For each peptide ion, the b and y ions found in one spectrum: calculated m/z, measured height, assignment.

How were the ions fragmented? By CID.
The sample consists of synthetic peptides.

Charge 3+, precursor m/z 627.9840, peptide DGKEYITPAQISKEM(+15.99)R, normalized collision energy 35
175.119=1 <y1>;
215.600=1 <b4++>;
226.102=1 <y3++>;
290.150=1 <y4++>;
297.132=6 <b5++>;
301.151=5 <b3>;
322.154=10 <y2>;
333.666=2 <y5++>;
390.208=3 <y6++>;
404.198=1 <b7++>;
430.193=18 <b4>;
451.197=5 <y3>;
452.724=2 <b8++>;
454.237=3 <y7++>;
488.243=2 <b9++>;
489.755=4 <y8++>;
538.282=26 <y9++>;
552.272=4 <b10++>;
579.292=9 <y4>;
588.806=24 <y10++>;
593.257=14 <b5>;
608.814=5 <b11++>;
645.348=16 <y11++>;
652.330=1 <b12++>;
666.324=21 <y5>;
706.341=13 <b6>;
716.378=3 <b13++>;
726.879=84 <y12++>;
779.408=13 <y6>;
780.899=13 <b14++>;
791.401=100 <y13++>;
807.388=13 <b7>;
854.417=3 <b15++>;
855.448=4 <y14++>;
904.441=1 <b8>;
907.467=4 <y7>;
975.478=3 <b9>;
978.504=2 <y8>;
1075.556=8 <y9>;
1103.537=4 <b10>;
1176.604=2 <y10>;
1216.621=1 <b11>;
1289.688=1 <y11>;
1303.653=1 <b12>;
1431.748=1 <b13>

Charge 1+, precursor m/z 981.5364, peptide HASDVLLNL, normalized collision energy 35
296.135=1 <b3>;
359.229=1 <y3>;
411.162=9 <b4>;
472.313=1 <y4>;
510.231=24 <b5>;
571.381=2 <y5>;
623.315=49 <b6>;
686.408=1 <y6>;
736.399=100 <b7>;
773.440=3 <y7>;
844.477=1 <y8>;
850.442=66 <b8>

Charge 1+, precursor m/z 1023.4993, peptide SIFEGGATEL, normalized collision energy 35
348.192=1 <b3>;
362.192=1 <y3>;
433.229=1 <y4>;
477.234=2 <b4>;
490.251=2 <y5>;
534.256=2 <b5>;
547.272=19 <y6>;
591.277=3 <b6>;
662.314=28 <b7>;
676.315=17 <y7>;
763.362=36 <b8>;
823.383=51 <y8>;
892.405=100 <b9>;
936.467=1 <y9>

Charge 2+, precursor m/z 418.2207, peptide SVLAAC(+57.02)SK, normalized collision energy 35
147.113=1 <y1>;
187.108=34 <b2>;
233.110=1 <y4++>;
234.145=1 <y2>;
268.628=1 <y5++>;
300.192=14 <b3>;
325.171=22 <y6++>;
371.229=9 <b4>;
374.705=1 <y7++>;
394.175=3 <y3>;
442.266=2 <b5>;
465.213=16 <y4>;
536.250=28 <y5>;
602.297=1 <b6>;
649.334=100 <y6>;
689.329=1 <b7>;
748.402=1 <y7>

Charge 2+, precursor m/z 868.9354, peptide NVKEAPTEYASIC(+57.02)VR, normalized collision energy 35
274.187=1 <y2>;
342.214=2 <b3>;
434.218=8 <y3>;
435.222=3 <b8++>;
471.256=13 <b4>;
499.242=1 <y8++>;
516.753=1 <b9++>;
542.293=21 <b5>;
547.302=3 <y4>;
549.766=1 <y9++>;
552.272=1 <b10++>;
595.788=1 <b11++>;
598.292=1 <y10++>;
634.334=10 <y5>;
639.346=1 <b6>;
652.330=1 <b12++>;
698.332=1 <y12++>;
705.371=8 <y6>;
732.345=1 <b13++>;
740.394=1 <b7>;
762.380=75 <y13++>;
781.880=1 <b14++>;
997.477=3 <y8>;
1032.500=3 <b9>;
1098.525=3 <y9>;
1103.537=3 <b10>;
1190.569=1 <b11>;
1195.578=100 <y10>;
1266.615=45 <y11>;
1303.653=5 <b12>;
1395.657=29 <y12>;
1463.683=1 <b13>;
1523.752=4 <y13>;
1562.752=2 <b14>;
1622.821=1 <y14>

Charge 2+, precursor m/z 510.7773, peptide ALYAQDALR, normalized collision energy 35
175.119=5 <y1>;
185.128=15 <b2>;
288.203=6 <y2>;
301.666=1 <y5++>;
337.185=1 <y6++>;
348.192=16 <b3>;
359.240=6 <y3>;
418.717=100 <y7++>;
419.229=100 <b4>;
474.267=15 <y4>;
475.259=7 <y8++>;
547.287=7 <b5>;
602.326=29 <y5>;
662.314=3 <b6>;
673.363=37 <y6>;
733.352=4 <b7>;
836.426=75 <y7>;
846.436=8 <b8>;
949.510=1 <y8>

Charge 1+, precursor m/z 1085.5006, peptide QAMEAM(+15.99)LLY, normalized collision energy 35
331.143=1 <b3>;
408.249=1 <y3>;
460.186=1 <b4>;
531.223=2 <b5>;
555.285=3 <y4>;
626.322=3 <y5>;
678.259=6 <b6>;
755.364=3 <y6>;
791.343=29 <b7>;
886.405=27 <y7>;
904.427=100 <b8>;
957.442=1 <y8>